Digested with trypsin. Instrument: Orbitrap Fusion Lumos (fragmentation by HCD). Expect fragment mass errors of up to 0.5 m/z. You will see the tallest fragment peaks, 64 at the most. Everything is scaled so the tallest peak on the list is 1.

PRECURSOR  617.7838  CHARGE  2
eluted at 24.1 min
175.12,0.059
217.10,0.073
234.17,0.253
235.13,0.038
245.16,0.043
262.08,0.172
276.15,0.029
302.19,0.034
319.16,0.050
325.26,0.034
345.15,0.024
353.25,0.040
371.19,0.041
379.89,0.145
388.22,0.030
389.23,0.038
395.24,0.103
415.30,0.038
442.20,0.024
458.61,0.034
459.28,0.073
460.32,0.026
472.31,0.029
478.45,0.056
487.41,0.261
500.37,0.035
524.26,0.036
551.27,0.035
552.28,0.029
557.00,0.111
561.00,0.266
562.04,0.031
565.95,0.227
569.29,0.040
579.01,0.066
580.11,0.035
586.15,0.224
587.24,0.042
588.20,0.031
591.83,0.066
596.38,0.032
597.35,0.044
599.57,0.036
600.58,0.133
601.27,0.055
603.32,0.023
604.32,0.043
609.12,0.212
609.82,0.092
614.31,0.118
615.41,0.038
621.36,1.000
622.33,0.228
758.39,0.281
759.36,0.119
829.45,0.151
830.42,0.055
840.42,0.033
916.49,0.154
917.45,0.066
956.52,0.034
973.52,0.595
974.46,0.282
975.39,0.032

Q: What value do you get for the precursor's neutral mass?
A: Neutral mass: 1233.553 Da; formula: (m/z − 1.00728) × 2.

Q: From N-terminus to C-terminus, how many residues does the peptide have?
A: It has 11 residues.

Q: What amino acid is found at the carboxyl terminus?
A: Arginine, R.

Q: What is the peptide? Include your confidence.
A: NFGSAHPEGYR
Assignment confidence: confident, 99%

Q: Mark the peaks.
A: y(1) = 175.12 | y(3) = 395.24 | y(4) = 524.26 | y(5) = 621.36 | y(6) = 758.39 | y(6)^2 = 379.89 | y(7) = 829.45 | y(7)^2 = 415.30 | y(8) = 916.49 | y(9) = 973.52 | y(9)^2 = 487.41 | y(10)^2 = 561.00 | b(2) = 262.08 | b(3) = 319.16 | b(6) = 614.31 | b(8) = 840.42 | y(5)-H2O = 603.32 | y(5)-NH3 = 604.32 | y(9)-NH3 = 956.52 | b(2)-NH3 = 245.16 | b(3)-NH3 = 302.19 | b(4)-H2O = 388.22 | b(4)-NH3 = 389.23 | b(5)-H2O = 459.28 | b(6)-H2O = 596.38 | b(6)-NH3 = 597.35 | a(2) = 234.17 | p-H2O^2 = 609.12 | b(6) iso1 = 615.41 | y(5) iso1 = 622.33 | y(6) iso1 = 759.36 | y(7) iso1 = 830.42 | y(8) iso1 = 917.45 | y(9) iso1 = 974.46

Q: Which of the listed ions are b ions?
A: b2, b3, b6 and b8.